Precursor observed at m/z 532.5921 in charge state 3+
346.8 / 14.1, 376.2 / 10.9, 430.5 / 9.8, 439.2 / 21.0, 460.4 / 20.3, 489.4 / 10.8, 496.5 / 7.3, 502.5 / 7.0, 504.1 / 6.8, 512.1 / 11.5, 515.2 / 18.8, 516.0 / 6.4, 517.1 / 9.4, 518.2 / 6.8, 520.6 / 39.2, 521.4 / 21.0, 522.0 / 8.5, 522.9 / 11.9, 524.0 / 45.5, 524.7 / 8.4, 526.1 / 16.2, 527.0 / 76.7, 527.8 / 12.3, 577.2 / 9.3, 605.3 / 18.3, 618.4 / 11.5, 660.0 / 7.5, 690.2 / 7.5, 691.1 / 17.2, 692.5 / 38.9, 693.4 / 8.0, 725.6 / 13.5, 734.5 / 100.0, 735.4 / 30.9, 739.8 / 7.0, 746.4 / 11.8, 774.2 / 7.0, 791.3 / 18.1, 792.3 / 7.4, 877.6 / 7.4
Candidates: {"KSC(+57.02)WDNLSTNSRK": "99%"}
Precursor error: +1.4 ppm
Explained intensity: 50%
Cleavages seen: 8 of 12
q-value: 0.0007
Residues the ladder does not order: W4-D5, N10-K13
Marked peaks:
  504.1 y4
  605.3 y5
  692.5 y6
  346.8 y6^2
  460.4 y8^2
  691.1 y11^2
  734.5 y12^2
  376.2 b3
  791.3 b6
  496.5 b8^2
  725.6 b12^2 or y12-H2O^2
  527.0 precursor-H2O^3
  693.4 y6+i
  792.3 b6+i

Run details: Taxonomy: Arabidopsis thaliana. The sample: extract: anti-GFP immunoprecipitation. The protease here was trypsin. The mass spectrometer used for acquisition was Orbitrap Fusion. MS2 resolution: low (0.5 m/z tolerance).